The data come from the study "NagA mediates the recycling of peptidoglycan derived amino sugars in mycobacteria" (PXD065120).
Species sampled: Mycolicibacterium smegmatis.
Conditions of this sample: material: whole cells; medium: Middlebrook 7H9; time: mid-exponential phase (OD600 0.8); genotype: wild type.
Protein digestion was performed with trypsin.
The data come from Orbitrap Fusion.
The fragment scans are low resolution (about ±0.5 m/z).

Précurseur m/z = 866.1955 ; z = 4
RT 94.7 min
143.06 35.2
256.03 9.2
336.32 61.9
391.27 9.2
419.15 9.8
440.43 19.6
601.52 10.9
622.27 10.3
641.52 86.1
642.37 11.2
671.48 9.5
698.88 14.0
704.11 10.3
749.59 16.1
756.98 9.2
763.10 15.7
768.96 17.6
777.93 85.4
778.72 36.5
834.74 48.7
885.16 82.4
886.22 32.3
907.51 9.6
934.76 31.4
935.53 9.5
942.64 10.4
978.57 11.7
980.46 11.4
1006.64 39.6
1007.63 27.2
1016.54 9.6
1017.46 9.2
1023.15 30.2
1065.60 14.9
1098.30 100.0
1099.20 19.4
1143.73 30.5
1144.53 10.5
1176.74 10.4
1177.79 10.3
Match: AVPEQIRPWVPGTYVTLGTDGFGFSDTRPAAR
Certainty: 90%
Mods: none | Formula: C157H237N43O46 | Calculated monoisotopic mass: 3460.7528 Da | Mass error: +0.0 ppm | Explained intensity: 62% | Cleavages seen: 11 of 31 | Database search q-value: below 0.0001
Fragment matches: 1098.30 y30^3 | 641.52 y12^2 | 777.93 y15^2 | 885.16 y17^2 | 336.32 y6^2 | 834.74 y16^2 | 143.06 a2 | 934.76 y18^2 | 1143.73 y22^2 | 749.59 y14^2 | 763.10 y22^3 | 1065.60 y29^3 | 698.88 y13^2 | 1176.74 b10 | 671.48 y6